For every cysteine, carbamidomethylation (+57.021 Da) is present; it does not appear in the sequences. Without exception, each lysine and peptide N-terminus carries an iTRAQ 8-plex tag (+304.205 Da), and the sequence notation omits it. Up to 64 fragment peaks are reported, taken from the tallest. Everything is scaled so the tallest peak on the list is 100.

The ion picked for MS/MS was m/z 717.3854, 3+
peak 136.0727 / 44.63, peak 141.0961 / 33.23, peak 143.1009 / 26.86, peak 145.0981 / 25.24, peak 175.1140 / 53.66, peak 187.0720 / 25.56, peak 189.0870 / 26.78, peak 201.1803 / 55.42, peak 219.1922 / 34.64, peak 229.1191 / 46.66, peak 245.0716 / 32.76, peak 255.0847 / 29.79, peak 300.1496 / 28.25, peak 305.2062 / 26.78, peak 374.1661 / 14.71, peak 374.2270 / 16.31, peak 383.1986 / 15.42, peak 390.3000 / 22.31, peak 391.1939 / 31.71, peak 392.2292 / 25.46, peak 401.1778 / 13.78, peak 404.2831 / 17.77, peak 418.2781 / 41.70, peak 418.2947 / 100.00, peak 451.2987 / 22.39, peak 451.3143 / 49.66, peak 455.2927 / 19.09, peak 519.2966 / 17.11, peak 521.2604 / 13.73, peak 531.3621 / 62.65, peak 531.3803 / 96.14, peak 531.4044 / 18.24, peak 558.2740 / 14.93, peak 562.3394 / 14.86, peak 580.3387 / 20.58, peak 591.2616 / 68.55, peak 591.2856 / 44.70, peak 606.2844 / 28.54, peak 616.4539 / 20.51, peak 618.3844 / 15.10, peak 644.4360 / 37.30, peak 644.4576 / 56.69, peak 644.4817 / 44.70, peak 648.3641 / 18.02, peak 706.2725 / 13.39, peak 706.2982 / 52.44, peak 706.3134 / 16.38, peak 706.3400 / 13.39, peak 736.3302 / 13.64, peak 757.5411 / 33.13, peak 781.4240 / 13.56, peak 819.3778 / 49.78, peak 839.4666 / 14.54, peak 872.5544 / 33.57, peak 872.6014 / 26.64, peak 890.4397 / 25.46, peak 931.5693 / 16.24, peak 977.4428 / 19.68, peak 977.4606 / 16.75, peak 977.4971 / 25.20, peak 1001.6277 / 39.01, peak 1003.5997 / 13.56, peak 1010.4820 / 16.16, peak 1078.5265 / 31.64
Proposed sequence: ILLLDEATSALDAESER (0.99)
Formula: C85[13C]7H156N23[15N]O34 | Precursor error: -3.6 ppm | Bonds covered: 10 of 16 | Measured neutral mass: 2149.134 Da | Order not fixed by the main ion series: D5-E6, A7-T8, S9-A10, A13-E14, S15-R17
Peak identities:
peak 136.0727 / 44.63 ?, peak 141.0961 / 33.23 ?, peak 143.1009 / 26.86 ?, peak 145.0981 / 25.24 ?, peak 175.1140 / 53.66 ?, peak 187.0720 / 25.56 ?, peak 189.0870 / 26.78 ?, peak 201.1803 / 55.42 ?, peak 219.1922 / 34.64 ?, peak 229.1191 / 46.66 ?, peak 245.0716 / 32.76 ?, peak 255.0847 / 29.79 ?, peak 300.1496 / 28.25 ?, peak 305.2062 / 26.78 ?, peak 374.1661 / 14.71 y_3-NH3, peak 374.2270 / 16.31 ?, peak 383.1986 / 15.42 ?, peak 390.3000 / 22.31 a_1, peak 391.1939 / 31.71 y_3, peak 392.2292 / 25.46 ?, peak 401.1778 / 13.78 ?, peak 404.2831 / 17.77 ?, peak 418.2781 / 41.70 ?, peak 418.2947 / 100.00 b_1, peak 451.2987 / 22.39 ?, peak 451.3143 / 49.66 ?, peak 455.2927 / 19.09 ?, peak 519.2966 / 17.11 ?, peak 521.2604 / 13.73 ?, peak 531.3621 / 62.65 ?, peak 531.3803 / 96.14 b_2, peak 531.4044 / 18.24 ?, peak 558.2740 / 14.93 ?, peak 562.3394 / 14.86 ?, peak 580.3387 / 20.58 ?, peak 591.2616 / 68.55 y_5, peak 591.2856 / 44.70 ?, peak 606.2844 / 28.54 ?, peak 616.4539 / 20.51 ?, peak 618.3844 / 15.10 ?, peak 644.4360 / 37.30 ?, peak 644.4576 / 56.69 b_3, peak 644.4817 / 44.70 ?, peak 648.3641 / 18.02 ?, peak 706.2725 / 13.39 ?, peak 706.2982 / 52.44 y_6, peak 706.3134 / 16.38 ?, peak 706.3400 / 13.39 ?, peak 736.3302 / 13.64 ?, peak 757.5411 / 33.13 b_4, peak 781.4240 / 13.56 ?, peak 819.3778 / 49.78 y_7, peak 839.4666 / 14.54 ?, peak 872.5544 / 33.57 ?, peak 872.6014 / 26.64 ?, peak 890.4397 / 25.46 ?, peak 931.5693 / 16.24 ?, peak 977.4428 / 19.68 ?, peak 977.4606 / 16.75 y_9, peak 977.4971 / 25.20 ?, peak 1001.6277 / 39.01 b_6, peak 1003.5997 / 13.56 ?, peak 1010.4820 / 16.16 ?, peak 1078.5265 / 31.64 ?

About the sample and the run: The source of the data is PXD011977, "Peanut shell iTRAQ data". The analysed material came from Arachis hypogaea. Recorded for this sample: run type: fraction series; material: shell; extract: high-pH reversed-phase peptide fraction; itraq channels: mixed treatment conditions. Proteins were digested with trypsin. Recorded on TripleTOF 5600.